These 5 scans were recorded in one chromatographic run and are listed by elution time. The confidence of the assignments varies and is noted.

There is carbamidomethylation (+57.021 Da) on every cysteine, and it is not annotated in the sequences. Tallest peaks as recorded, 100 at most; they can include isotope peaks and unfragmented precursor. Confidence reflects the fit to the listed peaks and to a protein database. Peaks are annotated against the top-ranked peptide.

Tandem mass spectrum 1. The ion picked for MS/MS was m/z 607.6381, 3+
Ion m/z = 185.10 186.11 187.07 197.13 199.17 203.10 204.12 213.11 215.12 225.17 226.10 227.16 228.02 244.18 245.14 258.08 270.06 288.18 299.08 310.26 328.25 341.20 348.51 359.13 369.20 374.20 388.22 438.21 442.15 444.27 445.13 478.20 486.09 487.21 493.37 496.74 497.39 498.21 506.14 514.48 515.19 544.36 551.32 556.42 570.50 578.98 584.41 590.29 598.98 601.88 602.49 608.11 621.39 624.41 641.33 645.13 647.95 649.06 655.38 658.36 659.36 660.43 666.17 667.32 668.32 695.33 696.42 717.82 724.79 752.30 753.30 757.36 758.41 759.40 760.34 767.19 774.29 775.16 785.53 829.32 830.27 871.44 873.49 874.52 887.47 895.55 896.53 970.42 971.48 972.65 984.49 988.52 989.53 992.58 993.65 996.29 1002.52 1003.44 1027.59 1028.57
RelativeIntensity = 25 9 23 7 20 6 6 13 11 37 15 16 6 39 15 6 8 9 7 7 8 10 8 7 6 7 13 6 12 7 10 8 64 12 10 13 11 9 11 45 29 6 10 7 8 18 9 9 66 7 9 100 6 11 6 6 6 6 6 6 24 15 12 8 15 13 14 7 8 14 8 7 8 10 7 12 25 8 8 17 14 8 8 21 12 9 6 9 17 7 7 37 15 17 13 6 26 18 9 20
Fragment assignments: no assignments
Proposed peptide: unknown
Observed mass: 1819.892 Da

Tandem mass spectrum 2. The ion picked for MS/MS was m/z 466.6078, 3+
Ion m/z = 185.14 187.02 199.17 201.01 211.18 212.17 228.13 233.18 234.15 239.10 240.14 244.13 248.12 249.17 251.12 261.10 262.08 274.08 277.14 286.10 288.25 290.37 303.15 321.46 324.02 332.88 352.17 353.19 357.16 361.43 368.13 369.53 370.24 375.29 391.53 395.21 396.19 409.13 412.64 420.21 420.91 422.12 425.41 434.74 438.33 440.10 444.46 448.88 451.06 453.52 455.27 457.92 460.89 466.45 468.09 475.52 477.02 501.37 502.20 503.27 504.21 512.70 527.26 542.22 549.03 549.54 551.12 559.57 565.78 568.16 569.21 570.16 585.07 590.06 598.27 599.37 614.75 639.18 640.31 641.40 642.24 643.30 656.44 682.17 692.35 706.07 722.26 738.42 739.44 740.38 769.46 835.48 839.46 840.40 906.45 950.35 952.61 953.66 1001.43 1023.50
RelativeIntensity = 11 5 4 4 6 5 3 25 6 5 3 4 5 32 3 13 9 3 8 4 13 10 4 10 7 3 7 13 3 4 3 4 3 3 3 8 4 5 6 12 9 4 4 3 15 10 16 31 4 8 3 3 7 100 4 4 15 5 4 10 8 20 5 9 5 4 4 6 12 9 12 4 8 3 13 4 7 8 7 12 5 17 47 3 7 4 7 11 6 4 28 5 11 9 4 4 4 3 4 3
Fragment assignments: no assignments
Proposed peptide: no reliable match
Observed mass: 1396.802 Da

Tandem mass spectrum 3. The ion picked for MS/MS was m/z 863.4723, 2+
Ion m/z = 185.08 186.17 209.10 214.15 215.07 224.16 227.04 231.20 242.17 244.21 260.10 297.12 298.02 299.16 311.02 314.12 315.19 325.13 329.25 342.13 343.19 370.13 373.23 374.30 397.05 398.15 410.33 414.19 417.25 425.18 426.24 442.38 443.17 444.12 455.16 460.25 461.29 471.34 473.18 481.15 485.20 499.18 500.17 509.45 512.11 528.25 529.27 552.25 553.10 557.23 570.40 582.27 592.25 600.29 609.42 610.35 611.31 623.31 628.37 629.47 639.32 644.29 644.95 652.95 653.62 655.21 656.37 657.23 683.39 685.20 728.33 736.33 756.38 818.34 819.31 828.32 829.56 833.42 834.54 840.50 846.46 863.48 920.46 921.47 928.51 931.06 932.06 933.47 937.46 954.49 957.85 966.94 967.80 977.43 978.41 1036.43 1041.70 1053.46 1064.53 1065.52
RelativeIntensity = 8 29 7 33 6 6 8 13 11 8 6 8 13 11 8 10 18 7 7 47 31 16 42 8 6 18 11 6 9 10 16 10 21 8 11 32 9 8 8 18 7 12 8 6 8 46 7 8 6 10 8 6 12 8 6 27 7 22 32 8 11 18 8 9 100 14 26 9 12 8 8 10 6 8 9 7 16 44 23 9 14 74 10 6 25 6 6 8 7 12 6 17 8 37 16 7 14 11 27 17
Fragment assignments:
- 260.10: y2 +IK
- 460.25: y4 +TV
- 557.23: y5 +P
- 728.33: y7 +GN
- 829.56: y8 +T
- 928.51: y9 +V
- 1041.70: y10 +I
- 756.38: y14 2+
- 570.40: b5
- 685.20: b6 +D
- 242.17: y2-H2O
- 443.17: y4-NH3
- 325.13: b3-H2O
- 425.18: b4-NH3
- 552.25: b5-H2O
- 315.19: a3
- 414.19: a4
- 442.38: b4 or y4-H2O
- 444.12: y4-NH3 isotope
- 461.29: y4 isotope
Proposed peptide: VDQVQDIVTGNPTVIK (good, 95%)
Bond coverage: 9 of 15; Protein: Ras GTPase-activating-like protein IQGAP2 (Iqgap2, Q3UQ44); Observed mass: 1724.930 Da

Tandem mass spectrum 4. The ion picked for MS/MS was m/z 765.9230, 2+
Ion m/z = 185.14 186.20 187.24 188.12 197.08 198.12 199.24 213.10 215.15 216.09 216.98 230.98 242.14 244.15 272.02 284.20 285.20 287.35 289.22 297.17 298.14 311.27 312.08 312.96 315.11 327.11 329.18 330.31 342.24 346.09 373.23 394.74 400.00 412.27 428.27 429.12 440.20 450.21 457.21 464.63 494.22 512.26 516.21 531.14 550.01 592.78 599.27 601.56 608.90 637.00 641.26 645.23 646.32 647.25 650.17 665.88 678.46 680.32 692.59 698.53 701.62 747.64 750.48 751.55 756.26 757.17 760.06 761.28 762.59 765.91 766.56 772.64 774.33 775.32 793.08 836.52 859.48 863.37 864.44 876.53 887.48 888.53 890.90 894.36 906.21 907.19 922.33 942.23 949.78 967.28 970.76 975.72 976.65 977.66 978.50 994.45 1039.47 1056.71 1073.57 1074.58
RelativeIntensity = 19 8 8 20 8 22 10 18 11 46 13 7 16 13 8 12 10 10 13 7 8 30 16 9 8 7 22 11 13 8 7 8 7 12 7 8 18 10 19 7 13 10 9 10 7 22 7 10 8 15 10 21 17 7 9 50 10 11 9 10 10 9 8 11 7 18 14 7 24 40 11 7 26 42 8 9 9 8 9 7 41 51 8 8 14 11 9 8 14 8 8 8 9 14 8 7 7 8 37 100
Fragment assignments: no assignments
Proposed peptide: no peptide assigned
Observed mass: 1529.831 Da

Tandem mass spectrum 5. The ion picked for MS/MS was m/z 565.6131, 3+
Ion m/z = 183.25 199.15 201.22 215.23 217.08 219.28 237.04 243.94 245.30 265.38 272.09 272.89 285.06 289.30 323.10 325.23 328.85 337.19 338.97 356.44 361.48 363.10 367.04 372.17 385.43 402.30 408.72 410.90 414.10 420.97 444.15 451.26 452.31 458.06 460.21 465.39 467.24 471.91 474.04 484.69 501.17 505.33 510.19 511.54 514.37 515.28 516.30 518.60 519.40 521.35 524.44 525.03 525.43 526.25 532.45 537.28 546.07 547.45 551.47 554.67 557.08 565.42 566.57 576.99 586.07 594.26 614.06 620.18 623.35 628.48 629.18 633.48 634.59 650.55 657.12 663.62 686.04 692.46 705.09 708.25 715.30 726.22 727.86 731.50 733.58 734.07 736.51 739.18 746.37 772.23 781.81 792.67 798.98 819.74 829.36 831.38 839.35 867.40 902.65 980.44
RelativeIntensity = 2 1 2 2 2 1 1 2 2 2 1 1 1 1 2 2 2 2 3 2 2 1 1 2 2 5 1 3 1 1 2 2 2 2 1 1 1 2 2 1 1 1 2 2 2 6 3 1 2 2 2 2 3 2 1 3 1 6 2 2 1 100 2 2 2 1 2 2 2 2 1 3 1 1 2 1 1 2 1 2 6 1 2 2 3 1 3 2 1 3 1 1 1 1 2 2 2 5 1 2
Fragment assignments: no assignments
Proposed peptide: unassigned
Observed mass: 1693.817 Da

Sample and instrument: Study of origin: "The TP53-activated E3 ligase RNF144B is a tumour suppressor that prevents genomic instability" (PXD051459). Organism(s): Mus musculus. Experimental condition: material: oncogene-expressing (E1A, HRas G12V) mouse embryonic fibroblasts; genotype: Rnf144b knockdown (shRNA); medium: DMEM with 10% FBS. Digestion: trypsin. The spectra come from Orbitrap Eclipse, and fragmentation was by HCD. The fragment scans are low resolution (about ±0.5 m/z).